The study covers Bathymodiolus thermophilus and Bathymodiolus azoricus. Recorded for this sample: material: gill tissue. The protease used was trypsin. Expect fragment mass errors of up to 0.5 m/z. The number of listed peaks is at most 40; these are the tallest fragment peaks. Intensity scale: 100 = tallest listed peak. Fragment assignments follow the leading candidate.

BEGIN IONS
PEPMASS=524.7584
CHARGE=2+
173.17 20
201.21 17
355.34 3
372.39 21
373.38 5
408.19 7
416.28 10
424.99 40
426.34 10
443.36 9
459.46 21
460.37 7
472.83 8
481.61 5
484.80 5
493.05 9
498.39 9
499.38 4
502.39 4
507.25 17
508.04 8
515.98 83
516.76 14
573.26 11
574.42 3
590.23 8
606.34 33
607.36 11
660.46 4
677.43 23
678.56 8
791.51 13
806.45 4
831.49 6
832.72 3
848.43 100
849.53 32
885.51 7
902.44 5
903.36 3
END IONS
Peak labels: a2+ 173.17; b2+ 201.21; y3+ or b4+ 372.39; y8++ 424.99; b5-NH3+ 426.34; b5+ 443.36; y4+ 459.46; y4+ isotope 460.37; y9++ 481.61; prec-H2O++ 515.98; b6-NH3+ 573.26; b6-NH3+ isotope 574.42; y5+ 606.34; y5+ isotope 607.36; y6+ or b7+ 677.43; y7+ 791.51; y8-NH3+ 831.49; y8+ 848.43; y8+ isotope 849.53; b9-NH3+ 885.51; b9+ 902.44; b9+ isotope 903.36
Call: SLGNAM[+15.9949]SPQK
Probability correct: 99%
Mods: oxidation on M6 | Theoretical neutral mass: 1047.5019 Da | Matched intensity: 79% | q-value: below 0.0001 | Observed mass: 1047.502 Da